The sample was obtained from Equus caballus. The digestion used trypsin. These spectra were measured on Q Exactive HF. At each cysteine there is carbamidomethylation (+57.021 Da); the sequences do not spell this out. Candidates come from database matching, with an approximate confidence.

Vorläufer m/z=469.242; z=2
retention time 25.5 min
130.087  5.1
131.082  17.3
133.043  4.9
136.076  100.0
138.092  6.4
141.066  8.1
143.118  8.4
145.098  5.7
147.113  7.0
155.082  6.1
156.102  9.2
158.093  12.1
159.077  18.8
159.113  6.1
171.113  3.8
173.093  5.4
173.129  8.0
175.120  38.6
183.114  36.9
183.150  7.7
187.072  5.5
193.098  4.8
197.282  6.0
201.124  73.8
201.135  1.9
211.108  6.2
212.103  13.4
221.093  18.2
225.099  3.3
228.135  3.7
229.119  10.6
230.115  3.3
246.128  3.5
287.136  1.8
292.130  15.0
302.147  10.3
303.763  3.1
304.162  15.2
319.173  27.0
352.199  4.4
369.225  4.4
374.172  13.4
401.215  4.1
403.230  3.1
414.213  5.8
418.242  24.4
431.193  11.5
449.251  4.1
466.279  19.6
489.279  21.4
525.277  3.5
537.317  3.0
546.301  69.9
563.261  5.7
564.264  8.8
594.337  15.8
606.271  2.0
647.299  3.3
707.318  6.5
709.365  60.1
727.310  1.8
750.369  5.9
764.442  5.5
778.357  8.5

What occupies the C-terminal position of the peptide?
That is arginine (R).

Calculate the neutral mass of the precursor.
936.469 Da, calculated as (m/z − 1.00728) × 2.

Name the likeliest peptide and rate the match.
EVYGAVGSR
Posterior probability: 99%
Not ruled out: nothing close

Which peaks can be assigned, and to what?
| m/z | ion |
|---|---|
| 175.120 | y1 |
| 319.173 | y3 |
| 418.242 | y4 |
| 489.279 | y5 |
| 546.301 | y6 |
| 709.365 | y7 |
| 229.119 | b2 |
| 158.093 | y1-NH3 |
| 302.147 | y3-NH3 |
| 401.215 | y4-NH3 |
| 211.108 | b2-H2O |
| 374.172 | b3-H2O |
| 431.193 | b4-H2O |
| 201.124 | a2 |
| 143.118 | int(AV-CO) |
| 171.113 | int(AV) |
| 193.098 | int(YG-CO) |
| 221.093 | int(YG) |
| 228.135 | int(GAV) |
| 292.130 | int(YGA) |
| 136.076 | immonium Y |